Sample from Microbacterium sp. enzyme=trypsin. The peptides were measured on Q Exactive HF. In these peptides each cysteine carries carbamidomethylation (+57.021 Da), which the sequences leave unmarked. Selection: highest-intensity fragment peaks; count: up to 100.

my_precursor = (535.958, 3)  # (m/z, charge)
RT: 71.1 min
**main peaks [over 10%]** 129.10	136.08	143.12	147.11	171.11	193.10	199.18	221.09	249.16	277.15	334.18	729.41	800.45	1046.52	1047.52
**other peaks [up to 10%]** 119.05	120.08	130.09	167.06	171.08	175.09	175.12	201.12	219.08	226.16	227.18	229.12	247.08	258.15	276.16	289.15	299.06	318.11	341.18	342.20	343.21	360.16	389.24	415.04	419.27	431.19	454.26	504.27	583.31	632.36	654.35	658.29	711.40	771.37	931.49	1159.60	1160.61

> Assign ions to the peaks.
136.08  immonium Y
729.41  y6+
334.18  b3+
221.09  int(GY)
193.10  int(GY-CO)
249.16  int(YL-CO)
199.18  int(LL-CO)
147.11  y1+
129.10  y1-H2O+
171.11  b2+
1046.52  y9+
1047.52  y9+ 13C
143.12  a2+
800.45  y7+
277.15  int(YL)
583.31  int(PKDLE)
130.09  y1-NH3+
1160.61  y10+ 13C
226.16  int(PK)
342.20  int(LLD)
229.12  int(LD)
1159.60  y10+
931.49  y8+
341.18  int(PKD)
504.27  y4+
201.12  int(LD-CO)
227.18  int(LL)
389.24  y3+
258.15  y2-H2O+
247.08  int(DM)
454.26  int(PKDL)
276.16  y2+
219.08  int(DM-CO)
318.11  int(DMA)
632.36  y5+
360.16  int(LDM)
711.40  y6-H2O+
431.19  int(LDMA)

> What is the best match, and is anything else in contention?
LGYLLDMAPKDLEK
Assignment confidence: 99%
Runners-up: none

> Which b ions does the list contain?
b2 and b3.